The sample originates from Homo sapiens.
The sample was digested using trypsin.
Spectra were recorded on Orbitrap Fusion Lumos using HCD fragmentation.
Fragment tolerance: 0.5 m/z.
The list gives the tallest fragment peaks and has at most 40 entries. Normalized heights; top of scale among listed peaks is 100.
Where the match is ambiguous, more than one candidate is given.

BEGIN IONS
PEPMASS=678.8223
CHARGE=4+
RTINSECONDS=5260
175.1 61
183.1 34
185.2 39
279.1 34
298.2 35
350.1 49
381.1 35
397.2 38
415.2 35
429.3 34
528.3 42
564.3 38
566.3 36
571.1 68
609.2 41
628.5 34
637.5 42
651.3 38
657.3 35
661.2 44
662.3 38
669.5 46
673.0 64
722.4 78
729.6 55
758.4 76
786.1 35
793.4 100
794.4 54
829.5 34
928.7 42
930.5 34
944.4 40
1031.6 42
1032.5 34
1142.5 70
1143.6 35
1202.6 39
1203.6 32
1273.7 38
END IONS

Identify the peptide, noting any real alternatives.
GHDAPMIAYDALLAAGNSWTELCHR
Confidence: high
Other possibilities: -

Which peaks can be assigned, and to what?
175.1 [y1], 381.1 [b4], 397.2 [y3-H2O or b8++], 415.2 [y3], 528.3 [y4], 609.2 [b6], 628.5 [b12++], 637.5 [y11++], 657.3 [y5], 673.0 [y12++], 722.4 [b7], 729.6 [y13++], 758.4 [y6], 786.1 [y14++], 793.4 [b8], 794.4 [b8 iso1], 944.4 [y7], 1031.6 [y8], 1032.5 [y8 iso1], 1142.5 [b11], 1143.6 [b11 iso1], 1202.6 [y10], 1203.6 [y10 iso1], 1273.7 [y11]

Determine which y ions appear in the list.
y1, y3, y4, y5, y6, y7, y8, y10, y11, y12, y13 and y14.

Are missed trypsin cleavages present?
No site was missed.